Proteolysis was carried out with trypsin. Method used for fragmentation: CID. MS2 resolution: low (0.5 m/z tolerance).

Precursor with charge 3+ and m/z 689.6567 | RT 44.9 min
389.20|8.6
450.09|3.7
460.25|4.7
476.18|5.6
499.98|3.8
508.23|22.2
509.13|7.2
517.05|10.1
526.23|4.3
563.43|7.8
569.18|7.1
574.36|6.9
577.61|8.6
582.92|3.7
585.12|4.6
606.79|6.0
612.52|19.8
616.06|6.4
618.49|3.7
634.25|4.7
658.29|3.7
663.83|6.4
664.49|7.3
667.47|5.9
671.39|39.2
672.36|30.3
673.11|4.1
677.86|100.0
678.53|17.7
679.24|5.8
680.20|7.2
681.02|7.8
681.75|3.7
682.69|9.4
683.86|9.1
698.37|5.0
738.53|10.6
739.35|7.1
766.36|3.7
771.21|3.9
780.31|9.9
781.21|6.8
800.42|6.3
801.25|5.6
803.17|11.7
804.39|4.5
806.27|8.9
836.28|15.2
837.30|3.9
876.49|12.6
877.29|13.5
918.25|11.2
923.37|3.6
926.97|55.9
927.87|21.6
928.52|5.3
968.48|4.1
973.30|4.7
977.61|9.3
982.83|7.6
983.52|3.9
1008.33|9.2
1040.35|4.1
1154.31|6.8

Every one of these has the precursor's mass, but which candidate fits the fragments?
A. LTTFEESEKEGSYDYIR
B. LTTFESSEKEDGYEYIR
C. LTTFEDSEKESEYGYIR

Result: C, LTTFEDSEKESEYGYIR. How many b and y ions does each candidate match? 5 for A, 9 for B and 14 for C.

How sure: 0.99
Explained peaks: [(508.23, "y(4)"), (509.13, "y(4) isotope"), (526.23, "b(9)^2+"), (574.36, "b(5)-H2O"), (634.25, "b(11)^2+"), (671.39, "y(5)"), (681.02, "y(11)^2+"), (738.53, "y(12)^2+"), (780.31, "b(13)^2+"), (800.42, "y(6)"), (803.17, "y(13)^2+"), (876.49, "y(14)^2+"), (923.37, "b(8)"), (926.97, "y(15)^2+"), (977.61, "y(16)^2+")]